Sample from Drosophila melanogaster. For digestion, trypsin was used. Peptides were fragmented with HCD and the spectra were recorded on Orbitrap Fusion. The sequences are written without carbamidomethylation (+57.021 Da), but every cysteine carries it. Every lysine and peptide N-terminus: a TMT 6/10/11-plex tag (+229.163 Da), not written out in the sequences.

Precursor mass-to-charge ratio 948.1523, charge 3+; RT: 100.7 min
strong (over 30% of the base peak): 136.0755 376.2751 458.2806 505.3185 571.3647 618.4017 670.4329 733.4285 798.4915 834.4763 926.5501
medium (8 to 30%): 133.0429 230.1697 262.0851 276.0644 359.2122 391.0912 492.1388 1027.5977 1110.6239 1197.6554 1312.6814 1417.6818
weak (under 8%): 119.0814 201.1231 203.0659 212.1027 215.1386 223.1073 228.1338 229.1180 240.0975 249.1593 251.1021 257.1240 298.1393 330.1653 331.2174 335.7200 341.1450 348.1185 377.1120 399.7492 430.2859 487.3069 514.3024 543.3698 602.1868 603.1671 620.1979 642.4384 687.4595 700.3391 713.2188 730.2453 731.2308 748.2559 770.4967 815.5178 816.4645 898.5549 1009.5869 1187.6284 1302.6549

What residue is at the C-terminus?
The residue is lysine (K).

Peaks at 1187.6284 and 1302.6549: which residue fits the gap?
Difference 115.0265, in line with aspartate (D) (residue mass 115.0269).

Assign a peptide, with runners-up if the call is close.
EVLVQQTCDDIDSYITDLEK
Estimated confidence: 0.99
Next best: none

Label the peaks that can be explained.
[(133.0429, "C(cam) immonium"), (136.0755, "Y immonium"), (201.1231, "int. DI-CO"), (203.0659, "int. DS"), (215.1386, "int. IT"), (223.1073, "int. SY-CO"), (228.1338, "int. VQ"), (229.1180, "int. DI"), (230.1697, "tag ion"), (251.1021, "int. SY"), (257.1240, "int. QQ"), (262.0851, "int. TC"), (276.0644, "int. CD"), (330.1653, "int. ITD"), (331.2174, "a1"), (359.2122, "b1"), (376.2751, "y1"), (377.1120, "int. TCD"), (391.0912, "int. CDD"), (430.2859, "a2"), (458.2806, "b2"), (487.3069, "y2-H2O"), (492.1388, "int. TCDD"), (505.3185, "y2"), (543.3698, "a3"), (571.3647, "b3"), (618.4017, "y3"), (642.4384, "a4"), (670.4329, "b4"), (733.4285, "y4"), (770.4967, "a5"), (798.4915, "b5"), (816.4645, "y5-H2O"), (834.4763, "y5"), (898.5549, "a6"), (926.5501, "b6"), (1009.5869, "b7-H2O"), (1027.5977, "b7"), (1110.6239, "y7"), (1187.6284, "b8"), (1197.6554, "y8"), (1302.6549, "b9"), (1312.6814, "y9"), (1417.6818, "b10")]

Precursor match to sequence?
Calculated m/z 948.1526 implies an error of -0.3 ppm.

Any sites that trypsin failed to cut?
No.

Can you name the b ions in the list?
b1, b2, b3, b4, b5, b6, b7, b8, b9 and b10.